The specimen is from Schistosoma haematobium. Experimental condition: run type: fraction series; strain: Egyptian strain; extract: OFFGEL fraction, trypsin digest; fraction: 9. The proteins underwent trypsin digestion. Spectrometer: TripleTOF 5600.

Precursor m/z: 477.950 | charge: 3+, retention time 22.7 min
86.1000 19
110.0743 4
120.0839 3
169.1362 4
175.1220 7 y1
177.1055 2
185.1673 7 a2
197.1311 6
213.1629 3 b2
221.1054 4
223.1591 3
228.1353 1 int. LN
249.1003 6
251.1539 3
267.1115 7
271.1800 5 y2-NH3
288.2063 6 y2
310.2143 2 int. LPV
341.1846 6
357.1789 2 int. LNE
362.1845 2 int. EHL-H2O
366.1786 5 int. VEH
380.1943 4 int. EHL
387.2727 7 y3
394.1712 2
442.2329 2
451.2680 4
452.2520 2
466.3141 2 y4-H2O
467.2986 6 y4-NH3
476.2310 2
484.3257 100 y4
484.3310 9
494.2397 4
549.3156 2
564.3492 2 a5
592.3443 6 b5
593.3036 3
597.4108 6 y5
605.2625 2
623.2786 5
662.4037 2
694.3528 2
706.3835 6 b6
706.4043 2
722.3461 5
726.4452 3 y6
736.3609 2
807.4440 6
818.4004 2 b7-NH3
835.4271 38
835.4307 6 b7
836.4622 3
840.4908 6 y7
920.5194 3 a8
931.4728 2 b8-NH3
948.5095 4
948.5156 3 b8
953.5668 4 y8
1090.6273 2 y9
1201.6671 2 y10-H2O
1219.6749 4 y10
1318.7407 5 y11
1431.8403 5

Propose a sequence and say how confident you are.
IVEHLNELPVLR, almost certain, 99%

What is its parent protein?
Ig-like domain-containing protein (MS3_00002053, A0A922S6V7), residues 63 to 74.

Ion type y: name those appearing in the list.
y1, y2, y3, y4, y5, y6, y7, y8, y9, y10 and y11.

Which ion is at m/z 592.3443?
The peak at m/z 592.3443 is b5: the first 5 residues (IVEHL), charge 1+.

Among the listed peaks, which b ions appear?
b2, b5, b6, b7 and b8.